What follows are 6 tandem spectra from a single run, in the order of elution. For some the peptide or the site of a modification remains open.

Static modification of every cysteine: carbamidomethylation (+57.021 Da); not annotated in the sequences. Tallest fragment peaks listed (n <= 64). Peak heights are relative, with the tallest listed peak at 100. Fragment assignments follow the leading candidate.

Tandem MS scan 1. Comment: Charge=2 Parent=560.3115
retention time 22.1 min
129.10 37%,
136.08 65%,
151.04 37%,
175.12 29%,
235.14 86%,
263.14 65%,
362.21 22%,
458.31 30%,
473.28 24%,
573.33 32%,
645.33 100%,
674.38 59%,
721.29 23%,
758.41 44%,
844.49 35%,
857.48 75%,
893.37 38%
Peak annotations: {"y6": 645.33, "a2": 235.14, "y8": 857.48, "immonium Y": 136.08, "b2": 263.14, "y7": 758.41, "y1": 175.12, "y4": 473.28, "b3": 362.21}
Matches:
* YVVIGDGQLR (confidence 99%)
Elemental formula: C50H82N14O15
Mass error: +0.0 ppm
Intensity explained: 64%
Likely also present: DAGHAASEPGITDALVR (3+), giving y4 458.31, y5 573.33, y6 674.38, y8 844.49, b10 893.37

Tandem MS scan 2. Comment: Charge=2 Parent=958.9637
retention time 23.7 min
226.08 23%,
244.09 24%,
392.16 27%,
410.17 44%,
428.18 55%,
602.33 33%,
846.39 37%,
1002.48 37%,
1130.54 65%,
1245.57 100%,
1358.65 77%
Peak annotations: {"y12": 1245.57, "y13": 1358.65, "y11": 1130.54, "b4-18": 428.18, "y7": 846.39, "y9": 1002.48, "y5": 602.33, "b2": 244.09, "b2-18": 226.08}
Matches:
* ENTTIIDGAGVEDDIQAR (confidence 90%)
Elemental formula: C78H129N23O33
Mass error: +0.3 ppm
Intensity explained: 86%

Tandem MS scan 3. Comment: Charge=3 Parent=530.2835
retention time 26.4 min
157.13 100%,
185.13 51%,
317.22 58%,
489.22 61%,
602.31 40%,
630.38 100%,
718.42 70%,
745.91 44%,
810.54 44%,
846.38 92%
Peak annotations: {"AL-28 internal": 157.13, "y6": 630.38, "b7": 846.38, "b4": 489.22, "y3": 317.22, "AL internal": 185.13, "b5": 602.31}
Matches:
* M[+15.9949]RNALDEIVVDGIK (confidence 90%)
Elemental formula: C67H117N19O23S
Mass error: -0.2 ppm
Intensity explained: 76%

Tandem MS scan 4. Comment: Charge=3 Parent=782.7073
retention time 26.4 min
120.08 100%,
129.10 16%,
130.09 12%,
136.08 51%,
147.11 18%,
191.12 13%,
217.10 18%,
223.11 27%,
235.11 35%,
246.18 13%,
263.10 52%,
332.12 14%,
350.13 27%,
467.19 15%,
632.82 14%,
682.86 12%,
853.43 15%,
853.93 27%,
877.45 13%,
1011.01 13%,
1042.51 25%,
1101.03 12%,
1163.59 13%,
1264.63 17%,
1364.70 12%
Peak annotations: {"immonium F": 120.08, "b2": 263.10, "immonium Y": 136.08, "a2": 235.11, "b3": 350.13, "y15^2 iso1": 853.93, "y18^2": 1042.51, "y1": 147.11, "y11": 1264.63, "y1-18": 129.10, "y15^2": 853.43, "b3-18": 332.12, "y11^2": 632.82, "y10": 1163.59, "y2": 246.18, "y1-17": 130.09}
Matches:
* FDSYQNEVVTHFNSTAM[+15.9949]LVK (confidence 90%)
Elemental formula: C104H156N26O34S
Mass error: +0.1 ppm
Intensity explained: 77%

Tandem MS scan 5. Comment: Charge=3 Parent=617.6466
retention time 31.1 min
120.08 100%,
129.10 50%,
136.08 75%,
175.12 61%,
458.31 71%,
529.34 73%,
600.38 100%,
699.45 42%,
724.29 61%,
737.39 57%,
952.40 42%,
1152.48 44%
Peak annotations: {"y6": 600.38, "y5": 529.34, "y4": 458.31, "y1": 175.12, "b7": 724.29, "b11": 1152.48, "b9": 952.40, "y7": 699.45}
Matches:
* HTGPSDELDAEVAALIGR (confidence 65%)
* HTGPSDELDAEVAALLGR (confidence 25%)

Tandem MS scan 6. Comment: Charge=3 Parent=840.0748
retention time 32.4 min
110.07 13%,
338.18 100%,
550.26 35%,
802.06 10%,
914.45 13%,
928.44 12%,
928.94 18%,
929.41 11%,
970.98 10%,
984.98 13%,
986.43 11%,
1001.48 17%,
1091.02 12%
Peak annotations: {"y2": 338.18, "y4": 550.26, "b16^2 iso1": 928.94, "y8": 1001.48, "immonium H": 110.07, "b17^2": 984.98, "y7": 914.45, "b19^2": 1091.02, "b16^2": 928.44, "b8": 986.43, "b7": 929.41}
Matches:
* DWRNDIEGLGTLFSNHIPDYR (confidence 75%)
* DWRNDIEGLGTLFSNHLPDYR (confidence 15%)

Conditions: Metaproteomic analysis of biological traces recovered from historical garments to identify proteins from humans, microbes and other organisms. Thirteen textile samples were analysed. Experimental condition: material: biological traces on historical clothing; extract: SDS-PAGE single band, trypsin digest. Protease for the digest: trypsin. Acquired on Orbitrap Astral.